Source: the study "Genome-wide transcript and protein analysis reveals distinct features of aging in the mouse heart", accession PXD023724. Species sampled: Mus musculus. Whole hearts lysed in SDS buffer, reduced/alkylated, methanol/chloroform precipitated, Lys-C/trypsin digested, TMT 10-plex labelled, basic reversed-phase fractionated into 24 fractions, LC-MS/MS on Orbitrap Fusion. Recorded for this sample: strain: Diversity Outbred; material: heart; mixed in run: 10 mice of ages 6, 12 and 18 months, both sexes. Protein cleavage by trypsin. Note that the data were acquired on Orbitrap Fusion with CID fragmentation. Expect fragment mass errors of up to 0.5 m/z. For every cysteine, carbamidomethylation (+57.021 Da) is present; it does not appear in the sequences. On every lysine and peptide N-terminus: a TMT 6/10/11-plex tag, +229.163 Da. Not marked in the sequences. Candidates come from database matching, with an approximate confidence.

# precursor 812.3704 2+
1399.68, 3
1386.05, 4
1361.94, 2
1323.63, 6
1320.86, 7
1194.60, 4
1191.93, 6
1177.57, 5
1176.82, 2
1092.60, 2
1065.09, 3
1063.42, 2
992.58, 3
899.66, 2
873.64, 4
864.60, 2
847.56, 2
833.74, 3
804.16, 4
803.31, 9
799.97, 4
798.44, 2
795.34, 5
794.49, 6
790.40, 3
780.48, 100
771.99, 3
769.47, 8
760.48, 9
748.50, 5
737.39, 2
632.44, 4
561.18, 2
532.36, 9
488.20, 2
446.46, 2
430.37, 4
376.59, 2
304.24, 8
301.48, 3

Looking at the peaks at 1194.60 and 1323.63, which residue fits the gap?
Gap 129.03: glutamate (E), residue mass 129.04.

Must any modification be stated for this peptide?
Yes. On the peptide: oxidation on M6.

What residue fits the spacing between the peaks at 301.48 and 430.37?
Between the peaks lies a gap of 128.89, matching glutamate (E), for which the residue mass is 129.04.

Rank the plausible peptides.
AEQEEM(+15.99)EVEER 98%

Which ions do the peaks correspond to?
301.48 b1; 304.24 y2; 430.37 b2; 532.36 y4; 790.40 y6-H2O; 798.44 b5-H2O; 803.31 p-H2O++; 1092.60 b7; 1177.57 y9-NH3; 1194.60 y9; 1320.86 b9; 1323.63 y10

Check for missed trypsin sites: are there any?
No.